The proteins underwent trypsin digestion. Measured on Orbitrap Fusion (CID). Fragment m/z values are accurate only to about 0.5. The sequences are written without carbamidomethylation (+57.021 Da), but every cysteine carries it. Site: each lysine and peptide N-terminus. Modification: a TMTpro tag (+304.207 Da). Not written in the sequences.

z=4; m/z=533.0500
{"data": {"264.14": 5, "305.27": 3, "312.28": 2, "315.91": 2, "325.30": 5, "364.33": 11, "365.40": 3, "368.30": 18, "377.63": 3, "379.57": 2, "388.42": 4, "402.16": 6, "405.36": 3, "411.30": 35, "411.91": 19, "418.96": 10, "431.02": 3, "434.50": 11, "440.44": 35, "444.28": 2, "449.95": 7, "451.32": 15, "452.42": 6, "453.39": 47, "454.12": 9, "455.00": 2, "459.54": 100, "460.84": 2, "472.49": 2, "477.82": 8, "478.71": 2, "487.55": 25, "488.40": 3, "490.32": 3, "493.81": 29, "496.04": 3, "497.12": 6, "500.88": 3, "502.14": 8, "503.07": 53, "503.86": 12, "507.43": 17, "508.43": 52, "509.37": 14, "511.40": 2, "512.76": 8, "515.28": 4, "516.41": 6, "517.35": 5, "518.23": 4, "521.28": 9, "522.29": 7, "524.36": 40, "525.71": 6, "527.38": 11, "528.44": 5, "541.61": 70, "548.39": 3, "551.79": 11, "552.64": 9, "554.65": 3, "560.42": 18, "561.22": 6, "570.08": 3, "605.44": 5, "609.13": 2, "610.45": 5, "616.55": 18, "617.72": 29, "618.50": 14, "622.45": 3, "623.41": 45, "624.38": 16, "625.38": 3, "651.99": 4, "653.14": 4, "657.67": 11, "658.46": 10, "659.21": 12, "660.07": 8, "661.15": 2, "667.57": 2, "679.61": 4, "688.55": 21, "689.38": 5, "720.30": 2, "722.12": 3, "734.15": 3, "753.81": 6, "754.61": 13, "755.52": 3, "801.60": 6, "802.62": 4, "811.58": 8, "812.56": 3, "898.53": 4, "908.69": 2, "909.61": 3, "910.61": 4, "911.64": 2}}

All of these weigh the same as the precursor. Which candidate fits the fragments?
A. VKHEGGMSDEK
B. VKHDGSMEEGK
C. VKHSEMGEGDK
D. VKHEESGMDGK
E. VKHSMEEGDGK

D, VKHEESGMDGK. Count of matched b and y ions: 11 for A, 12 for B, 15 for C, 24 for D and 15 for E.

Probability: 0.99
Assignments:
m/z 411.30: b5+++
m/z 418.96: b2++
m/z 440.44: b6+++
m/z 451.32: y1
m/z 452.42: y1 13C
m/z 459.54: b7+++
m/z 487.55: b3++
m/z 503.07: b8+++
m/z 508.43: y2
m/z 509.37: y2 13C
m/z 541.61: b9+++
m/z 616.55: b5++
m/z 623.41: y3
m/z 624.38: y3 13C
m/z 688.55: b7++
m/z 898.53: y6